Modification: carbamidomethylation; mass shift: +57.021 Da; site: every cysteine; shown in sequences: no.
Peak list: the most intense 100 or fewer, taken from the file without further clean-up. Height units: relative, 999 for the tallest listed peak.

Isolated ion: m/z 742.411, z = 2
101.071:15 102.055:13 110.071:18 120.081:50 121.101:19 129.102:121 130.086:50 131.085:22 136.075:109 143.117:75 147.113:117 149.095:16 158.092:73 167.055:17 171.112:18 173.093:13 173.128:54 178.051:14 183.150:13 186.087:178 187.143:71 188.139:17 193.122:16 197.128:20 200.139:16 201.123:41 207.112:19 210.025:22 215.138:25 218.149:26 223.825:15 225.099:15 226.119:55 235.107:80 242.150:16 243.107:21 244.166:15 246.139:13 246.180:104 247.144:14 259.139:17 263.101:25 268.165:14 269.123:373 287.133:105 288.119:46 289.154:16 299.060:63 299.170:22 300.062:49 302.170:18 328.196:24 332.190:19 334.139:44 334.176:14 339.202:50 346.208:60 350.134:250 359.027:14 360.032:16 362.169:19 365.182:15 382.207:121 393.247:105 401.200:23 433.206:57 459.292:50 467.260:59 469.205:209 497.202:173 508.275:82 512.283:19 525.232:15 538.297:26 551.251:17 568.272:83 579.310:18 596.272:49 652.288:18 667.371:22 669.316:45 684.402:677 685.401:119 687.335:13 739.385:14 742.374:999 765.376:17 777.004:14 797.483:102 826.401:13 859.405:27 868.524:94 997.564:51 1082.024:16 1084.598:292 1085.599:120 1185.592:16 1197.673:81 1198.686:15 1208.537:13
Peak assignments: [(147.113, "y1"), (218.149, "y2"), (346.208, "y3"), (459.292, "y4"), (684.402, "y6"), (797.483, "y7"), (868.524, "y8"), (997.564, "y9"), (1084.598, "y10"), (1197.673, "y11"), (186.087, "b2"), (287.133, "b3"), (687.335, "b7"), (129.102, "y1-H2O"), (130.086, "y1-NH3"), (200.139, "y2-H2O"), (201.123, "y2-NH3"), (328.196, "y3-H2O"), (667.371, "y6-NH3"), (269.123, "b3-H2O"), (382.207, "b4-H2O"), (669.316, "b7-H2O"), (158.092, "a2"), (259.139, "a3"), (173.093, "int(AT)"), (187.143, "int(TI-CO)"), (197.128, "int(TI-H2O)"), (215.138, "int(TI)"), (226.119, "int(PQ)"), (242.150, "int(QL)"), (288.119, "int(SEA)"), (302.170, "int(TIS)"), (339.202, "int(IPQ)"), (401.200, "int(ISEA)"), (467.260, "int(PQLQ)"), (538.297, "int(PQLQA)"), (101.071, "Q immonium"), (102.055, "E immonium"), (685.401, "y6 iso1"), (1085.599, "y10 iso1"), (1198.686, "y11 iso1")]
Interpretation: NATISEAIPQLQAK
Probability correct: 0.99
Mods: none | Chemical formula: C64H110N18O22 | Calculated monoisotopic mass: 1482.8042 Da | Explained intensity: 51% | Backbone bonds with an ion: 11 of 13 | Order taken from the database: N1-A2, P9-Q10

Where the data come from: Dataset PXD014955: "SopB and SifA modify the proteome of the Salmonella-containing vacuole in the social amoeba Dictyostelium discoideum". The study's record names Dictyostelium discoideum and Salmonella enterica subsp. enterica serovar Typhimurium str. 14028S. The peptides come from proteins digested with trypsin. Acquisition: HCD on Q Exactive.